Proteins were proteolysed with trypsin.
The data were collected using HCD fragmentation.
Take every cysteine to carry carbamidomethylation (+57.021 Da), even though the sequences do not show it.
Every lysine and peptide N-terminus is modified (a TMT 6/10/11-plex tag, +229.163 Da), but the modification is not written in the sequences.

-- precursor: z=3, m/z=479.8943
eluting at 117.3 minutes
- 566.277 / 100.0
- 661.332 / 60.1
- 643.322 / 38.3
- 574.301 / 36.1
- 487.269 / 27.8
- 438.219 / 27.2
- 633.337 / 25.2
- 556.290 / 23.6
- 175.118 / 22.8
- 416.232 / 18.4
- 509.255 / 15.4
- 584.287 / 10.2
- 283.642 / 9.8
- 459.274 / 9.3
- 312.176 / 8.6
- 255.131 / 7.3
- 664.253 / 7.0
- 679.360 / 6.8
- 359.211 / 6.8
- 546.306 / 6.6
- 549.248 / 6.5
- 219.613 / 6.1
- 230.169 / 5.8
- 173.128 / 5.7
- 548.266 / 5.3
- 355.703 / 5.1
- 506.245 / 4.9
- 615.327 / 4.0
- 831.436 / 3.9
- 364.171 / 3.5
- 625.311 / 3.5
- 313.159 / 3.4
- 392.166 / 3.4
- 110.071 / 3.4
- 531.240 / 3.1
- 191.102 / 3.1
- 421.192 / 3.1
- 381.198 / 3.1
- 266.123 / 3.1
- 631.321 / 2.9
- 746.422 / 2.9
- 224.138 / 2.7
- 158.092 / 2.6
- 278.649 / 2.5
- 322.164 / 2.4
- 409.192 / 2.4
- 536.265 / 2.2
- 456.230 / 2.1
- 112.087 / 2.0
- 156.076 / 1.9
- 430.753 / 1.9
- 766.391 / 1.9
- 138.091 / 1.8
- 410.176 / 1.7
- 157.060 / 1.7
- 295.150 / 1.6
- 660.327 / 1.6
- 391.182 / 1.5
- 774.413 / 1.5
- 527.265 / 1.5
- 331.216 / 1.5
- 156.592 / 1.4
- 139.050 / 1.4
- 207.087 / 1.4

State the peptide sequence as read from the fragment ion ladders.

The precursor has m/z 479.8943 and charge 3+, which gives a neutral mass of 1436.661 Da.

The y series is read from the C-terminus and starts from water plus a proton (19.018):
y1 175.118: +156.100 = R
y2 312.176: +137.058 = H
y? 664.253: +352.077 = an unread stretch
The gap from the last y ion to the whole peptide (MH+) is 773.42, which corresponds to an unread stretch

Here is the b series, read from the N-terminus and starting from a proton (1.007):
b1 359.211: +358.204 = E with the terminal +229.16
b2 416.232: +57.021 = G
b3 487.269: +71.037 = A
b4 574.301: +87.032 = S
b5 661.332: +87.031 = S
b6 774.413: +113.081 = L/I
b7 831.436: +57.023 = G

From b 831.436, y 312.176 and the neutral mass: 295.06 = an unread stretch

These singly charged ions give only part of the sequence: EGASSLG[gap 295.06]HR. Each L may be isoleucine.

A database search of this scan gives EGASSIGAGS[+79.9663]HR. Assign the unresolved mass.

- AGS[+79.9663]: calculated 295.057, observed 295.06
Calculated mass 1436.661 Da; observed 1436.661 Da.

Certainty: very high, 99%
Peak annotations:
* 110.071 = immonium H
* 112.087 = immonium R-NH3
* 156.592 = y2 2+
* 158.092 = y1-NH3
* 175.118 = y1
* 191.102 = y3-H3PO4 2+
* 219.613 = y4-H3PO4 2+
* 230.169 = tag ion
* 255.131 = y5-H3PO4 2+
* 283.642 = y6-H3PO4 2+
* 295.150 = y2-NH3
* 312.176 = y2
* 331.216 = a1
* 359.211 = b1
* 381.198 = y3-H3PO4
* 416.232 = b2
* 438.219 = y4-H3PO4
* 459.274 = a3
* 487.269 = b3
* 509.255 = y5-H3PO4
* 546.306 = a4
* 556.290 = b4-H2O
* 566.277 = y6-H3PO4
* 574.301 = b4
* 633.337 = a5
* 643.322 = b5-H2O
* 661.332 = b5
* 664.253 = y6
* 679.360 = y7-H3PO4
* 746.422 = a6
* 766.391 = y8-H3PO4
* 774.413 = b6
* 831.436 = b7